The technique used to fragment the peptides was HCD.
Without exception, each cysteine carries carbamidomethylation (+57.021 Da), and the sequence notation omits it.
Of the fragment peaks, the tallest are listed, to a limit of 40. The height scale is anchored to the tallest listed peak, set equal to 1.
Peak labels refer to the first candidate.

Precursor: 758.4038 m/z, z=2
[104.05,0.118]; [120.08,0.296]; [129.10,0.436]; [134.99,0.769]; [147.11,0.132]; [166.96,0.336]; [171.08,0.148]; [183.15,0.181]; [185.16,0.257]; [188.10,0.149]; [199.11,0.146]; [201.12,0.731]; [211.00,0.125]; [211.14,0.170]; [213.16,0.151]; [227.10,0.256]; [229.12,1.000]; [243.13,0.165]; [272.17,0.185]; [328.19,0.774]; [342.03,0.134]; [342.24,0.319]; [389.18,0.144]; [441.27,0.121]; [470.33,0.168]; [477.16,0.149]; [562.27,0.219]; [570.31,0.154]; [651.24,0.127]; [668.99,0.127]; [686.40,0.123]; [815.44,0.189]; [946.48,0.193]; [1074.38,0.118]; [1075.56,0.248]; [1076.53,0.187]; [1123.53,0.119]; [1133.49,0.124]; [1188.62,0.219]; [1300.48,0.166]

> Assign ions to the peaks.
104.05: imm(M) | 183.15: PL-CO internal | 185.16: IV-CO internal | 201.12: a(2) | 211.14: PL internal | 213.16: IV internal | 229.12: b(2) | 243.13: IE internal | 328.19: b(3) | 342.24: y(3) | 441.27: b(4) | 470.33: y(4) | 477.16: MEDT internal | 570.31: b(5) | 686.40: y(6) | 815.44: y(7) | 946.48: y(8) | 1188.62: y(10)

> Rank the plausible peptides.
DIVIEMEDTKPLL
Probability: 99%

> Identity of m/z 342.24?
The peak at m/z 342.24 comes from y(3), that is, the last 3 residues (PLL), charge 1+.

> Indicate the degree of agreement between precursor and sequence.
With a calculated m/z of 758.4024, the error comes to +1.9 ppm.

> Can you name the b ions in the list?
b2, b3, b4 and b5.